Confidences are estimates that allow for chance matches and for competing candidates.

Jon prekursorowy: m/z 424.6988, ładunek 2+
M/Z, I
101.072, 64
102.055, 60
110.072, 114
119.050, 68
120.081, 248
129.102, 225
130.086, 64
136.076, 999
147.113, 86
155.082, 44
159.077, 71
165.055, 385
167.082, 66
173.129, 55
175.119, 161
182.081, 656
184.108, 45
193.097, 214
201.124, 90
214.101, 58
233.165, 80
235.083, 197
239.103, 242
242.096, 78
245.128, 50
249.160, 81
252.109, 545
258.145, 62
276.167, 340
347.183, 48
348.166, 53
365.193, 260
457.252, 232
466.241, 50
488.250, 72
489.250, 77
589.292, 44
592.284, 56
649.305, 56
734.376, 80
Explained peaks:
182.081 → y1
239.103 → y2
252.109 → b2
365.193 → b3
466.241 → b4
235.083 → b2-NH3
347.183 → b3-H2O
348.166 → b3-NH3
592.284 → b6-H2O
649.305 → b7-H2O
159.077 → TG internal
110.072 → immonium H
136.076 → immonium Y
Possible sequences: {"NHLTGSGY": "near certain"}
Modifications: none
Formula: C36H53N11O13
Monoisotopic mass: 847.3824 Da
Precursor mass error: +0.7 ppm
Matched intensity: 52%
Bond coverage: 5 of 7
Neutral mass: 847.383 Da

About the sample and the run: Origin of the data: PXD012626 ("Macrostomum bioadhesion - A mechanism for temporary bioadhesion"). Sample species: Macrostomum lignano. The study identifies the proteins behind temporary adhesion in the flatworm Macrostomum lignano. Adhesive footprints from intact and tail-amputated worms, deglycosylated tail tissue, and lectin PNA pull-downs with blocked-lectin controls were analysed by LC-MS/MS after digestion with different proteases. Sample conditions: strain: DV1. Proteolysis was carried out with trypsin. Spectra from Q Exactive, fragmentation method HCD.